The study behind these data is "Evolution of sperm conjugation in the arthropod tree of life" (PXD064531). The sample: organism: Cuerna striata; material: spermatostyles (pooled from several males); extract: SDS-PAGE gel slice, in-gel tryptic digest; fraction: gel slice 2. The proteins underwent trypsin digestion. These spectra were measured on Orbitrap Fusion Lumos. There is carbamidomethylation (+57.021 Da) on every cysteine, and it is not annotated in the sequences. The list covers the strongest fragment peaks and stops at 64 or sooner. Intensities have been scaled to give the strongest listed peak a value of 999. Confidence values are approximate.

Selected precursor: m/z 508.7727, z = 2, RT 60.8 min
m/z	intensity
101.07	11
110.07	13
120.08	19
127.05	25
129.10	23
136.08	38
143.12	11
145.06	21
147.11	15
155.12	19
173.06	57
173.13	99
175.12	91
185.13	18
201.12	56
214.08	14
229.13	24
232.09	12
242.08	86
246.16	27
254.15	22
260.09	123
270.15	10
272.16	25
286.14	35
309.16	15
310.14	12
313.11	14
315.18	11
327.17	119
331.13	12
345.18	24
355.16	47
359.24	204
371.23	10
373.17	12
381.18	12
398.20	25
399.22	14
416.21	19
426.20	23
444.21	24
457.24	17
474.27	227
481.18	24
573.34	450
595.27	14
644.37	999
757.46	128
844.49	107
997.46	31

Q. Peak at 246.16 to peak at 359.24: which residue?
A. The interval measures 113.08 and matches leucine or isoleucine (L/I), residue mass 113.08.

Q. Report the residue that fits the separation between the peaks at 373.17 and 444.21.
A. The step is 71.04; alanine (A) has residue mass 71.04 and matches it.

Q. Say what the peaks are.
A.
y1 +R: 175.12
y2 +A: 246.16
y3 +I: 359.24
y4 +D: 474.27
y5 +V: 573.34
y6 +A: 644.37
y7 +L: 757.46
y8 +S: 844.49
b2 +GD: 173.06
b3 +S: 260.09
b4 +L: 373.17
b5 +A: 444.21
y2-NH3: 229.13
y4-NH3: 457.24
b3-H2O: 242.08
b4-H2O: 355.16
b5-H2O: 426.20
a2: 145.06
a3: 232.09
a4: 345.18
a5: 416.21
internal SL-CO: 173.13
internal LA: 185.13
internal SL: 201.12
internal SLA-H2O: 254.15
internal SLA: 272.16
internal AVD: 286.14
internal SLAV: 371.23
internal LAVD: 399.22

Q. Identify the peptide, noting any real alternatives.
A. GDSLAVDIAR, probability 0.99

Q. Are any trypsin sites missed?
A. No site was missed.

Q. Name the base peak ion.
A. The identity of the m/z 644.37 peak is y6: the last 6 residues (AVDIAR), charge 1+.